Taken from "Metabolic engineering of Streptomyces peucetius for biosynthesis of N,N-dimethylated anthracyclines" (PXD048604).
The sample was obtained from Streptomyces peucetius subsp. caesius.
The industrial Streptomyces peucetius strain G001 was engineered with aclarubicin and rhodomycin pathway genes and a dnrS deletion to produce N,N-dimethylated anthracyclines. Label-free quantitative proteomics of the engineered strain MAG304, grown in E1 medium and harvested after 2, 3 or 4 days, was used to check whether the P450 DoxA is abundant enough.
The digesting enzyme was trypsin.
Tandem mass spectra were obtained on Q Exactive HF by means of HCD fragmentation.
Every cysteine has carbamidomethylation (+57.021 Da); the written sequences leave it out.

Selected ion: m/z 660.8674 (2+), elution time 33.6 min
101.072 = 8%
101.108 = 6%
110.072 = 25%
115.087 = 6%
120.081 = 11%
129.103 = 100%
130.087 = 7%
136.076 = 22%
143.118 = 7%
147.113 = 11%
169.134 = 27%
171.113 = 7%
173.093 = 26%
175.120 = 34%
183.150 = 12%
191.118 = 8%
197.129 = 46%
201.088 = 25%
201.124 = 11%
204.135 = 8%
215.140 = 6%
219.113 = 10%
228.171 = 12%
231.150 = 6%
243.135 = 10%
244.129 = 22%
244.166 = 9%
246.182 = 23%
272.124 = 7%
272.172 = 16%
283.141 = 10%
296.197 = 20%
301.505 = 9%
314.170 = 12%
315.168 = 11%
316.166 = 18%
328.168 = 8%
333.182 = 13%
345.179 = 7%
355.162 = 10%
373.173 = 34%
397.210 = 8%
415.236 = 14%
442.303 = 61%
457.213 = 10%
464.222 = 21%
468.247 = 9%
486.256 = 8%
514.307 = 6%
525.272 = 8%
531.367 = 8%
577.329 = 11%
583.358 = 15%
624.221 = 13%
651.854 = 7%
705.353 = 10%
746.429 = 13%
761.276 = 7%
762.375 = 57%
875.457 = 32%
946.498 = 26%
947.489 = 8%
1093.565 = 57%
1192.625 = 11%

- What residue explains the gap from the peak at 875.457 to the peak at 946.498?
  The step is 71.041; alanine (A) has residue mass 71.037 and matches it.

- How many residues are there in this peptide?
  Its length is 13 residues.

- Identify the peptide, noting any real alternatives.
  1. KVFALGGSVEASR | very strong, 99%

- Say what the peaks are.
  a1 (101.11) | imm F (120.08) | y1 (175.12) | b2 (228.17) | int(GSV) (244.13) | int(LGGS) (315.17) | y3-NH3 (316.17) | y8-NH3(2+) (373.17) | y7 (705.35) | y8 (762.38) | y9 (875.46) | y10 (946.50) | y11 (1093.57) | y12 (1192.63)

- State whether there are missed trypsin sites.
  It contains 1, located after K1.

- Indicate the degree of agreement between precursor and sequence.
  Computed m/z 660.8672, giving +0.4 ppm error.

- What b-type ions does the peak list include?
  b2.

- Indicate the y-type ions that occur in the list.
  y1, y7, y8, y9, y10, y11 and y12.